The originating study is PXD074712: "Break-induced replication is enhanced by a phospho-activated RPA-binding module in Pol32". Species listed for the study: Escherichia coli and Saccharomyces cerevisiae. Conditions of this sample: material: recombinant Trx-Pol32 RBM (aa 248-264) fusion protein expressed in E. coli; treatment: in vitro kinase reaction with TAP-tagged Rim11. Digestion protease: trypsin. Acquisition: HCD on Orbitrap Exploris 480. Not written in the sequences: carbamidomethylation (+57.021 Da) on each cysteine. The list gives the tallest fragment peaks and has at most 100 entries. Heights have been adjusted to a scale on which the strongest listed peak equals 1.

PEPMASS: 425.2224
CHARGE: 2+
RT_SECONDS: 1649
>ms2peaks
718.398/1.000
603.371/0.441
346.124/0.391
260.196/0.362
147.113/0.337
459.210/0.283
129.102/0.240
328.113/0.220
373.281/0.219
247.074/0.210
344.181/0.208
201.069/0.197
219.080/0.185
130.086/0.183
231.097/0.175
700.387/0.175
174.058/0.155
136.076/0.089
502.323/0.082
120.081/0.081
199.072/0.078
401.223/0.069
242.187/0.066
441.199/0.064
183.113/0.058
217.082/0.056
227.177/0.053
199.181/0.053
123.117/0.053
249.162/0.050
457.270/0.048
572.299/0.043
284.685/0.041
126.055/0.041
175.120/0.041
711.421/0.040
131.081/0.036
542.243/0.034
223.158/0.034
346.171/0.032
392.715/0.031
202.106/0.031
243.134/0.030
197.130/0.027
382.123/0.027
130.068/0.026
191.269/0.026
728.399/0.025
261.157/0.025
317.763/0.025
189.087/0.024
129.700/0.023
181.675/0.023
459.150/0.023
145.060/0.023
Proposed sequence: MDTELLK
How sure: 99%
Mods: none; Chemical formula: C36H64N8O13S; Precursor error: -1.3 ppm; Intensity explained: 77%; Cleavages seen: 6 of 6; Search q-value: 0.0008; Organism: Escherichia coli
Identified fragments: 147.11 = y1; 260.20 = y2; 373.28 = y3; 502.32 = y4; 603.37 = y5; 718.40 = y6; 247.07 = b2; 129.10 = y1-18; 130.09 = y1-17; 242.19 = y2-18; 700.39 = y6-18; 459.15 = b4-18; 219.08 = a2; 189.09 = DT-28 internal; 199.07 = DT-18 internal; 199.18 = LL-28 internal; 217.08 = DT internal; 227.18 = LL internal; 231.10 = TE internal; 243.13 = EL internal; 328.11 = DTE-18 internal; 344.18 = TEL internal; 346.12 = DTE internal; 459.21 = DTEL internal